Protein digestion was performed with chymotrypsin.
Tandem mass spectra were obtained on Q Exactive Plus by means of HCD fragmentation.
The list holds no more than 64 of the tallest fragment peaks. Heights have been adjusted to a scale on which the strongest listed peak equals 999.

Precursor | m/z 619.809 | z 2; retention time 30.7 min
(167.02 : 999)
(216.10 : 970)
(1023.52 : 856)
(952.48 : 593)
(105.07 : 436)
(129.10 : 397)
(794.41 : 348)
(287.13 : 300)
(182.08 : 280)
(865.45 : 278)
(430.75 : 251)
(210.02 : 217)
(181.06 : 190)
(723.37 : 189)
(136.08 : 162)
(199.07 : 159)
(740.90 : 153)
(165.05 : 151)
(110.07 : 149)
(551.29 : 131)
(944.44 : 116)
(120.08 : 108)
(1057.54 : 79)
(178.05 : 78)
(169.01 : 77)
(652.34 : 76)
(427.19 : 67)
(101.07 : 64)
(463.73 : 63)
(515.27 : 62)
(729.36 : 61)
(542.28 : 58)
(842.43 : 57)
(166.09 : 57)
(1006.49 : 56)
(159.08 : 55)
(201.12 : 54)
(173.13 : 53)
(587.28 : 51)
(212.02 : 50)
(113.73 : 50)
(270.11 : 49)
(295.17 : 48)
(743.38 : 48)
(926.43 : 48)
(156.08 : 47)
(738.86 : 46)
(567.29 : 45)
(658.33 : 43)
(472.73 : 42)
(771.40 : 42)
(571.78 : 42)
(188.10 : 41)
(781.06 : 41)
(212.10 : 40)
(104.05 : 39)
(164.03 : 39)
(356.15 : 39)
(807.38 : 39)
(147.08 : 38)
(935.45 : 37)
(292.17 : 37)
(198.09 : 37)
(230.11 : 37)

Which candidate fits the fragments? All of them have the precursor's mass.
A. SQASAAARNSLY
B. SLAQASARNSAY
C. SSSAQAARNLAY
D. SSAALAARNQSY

Answer: A
Tally of matched b and y ions: 15 for A, 3 for B, 2 for C and 3 for D.

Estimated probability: 0.99
Fragment matches:
- 101.07: imm. Q
- 136.08: imm. Y
- 159.08: internal AS
- 173.13: internal SL-CO
- 182.08: y1
- 188.10: a2
- 198.09: b2-H2O
- 199.07: b2-NH3
- 201.12: internal SL
- 212.10: internal ASA-H2O
- 216.10: b2
- 230.11: internal ASA
- 270.11: b3-NH3
- 287.13: b3
- 295.17: y2
- 356.15: b4-H2O
- 427.19: b5-H2O
- 463.73: b10-H2O++
- 472.73: b10++
- 567.29: y11-H2O++
- 587.28: b7
- 652.34: y5
- 723.37: y6
- 743.38: b8
- 794.41: y7
- 865.45: y8
- 926.43: b10-H2O
- 935.45: y9-NH3
- 944.44: b10
- 952.48: y9
- 1006.49: y10-NH3
- 1023.52: y10
- 1057.54: b11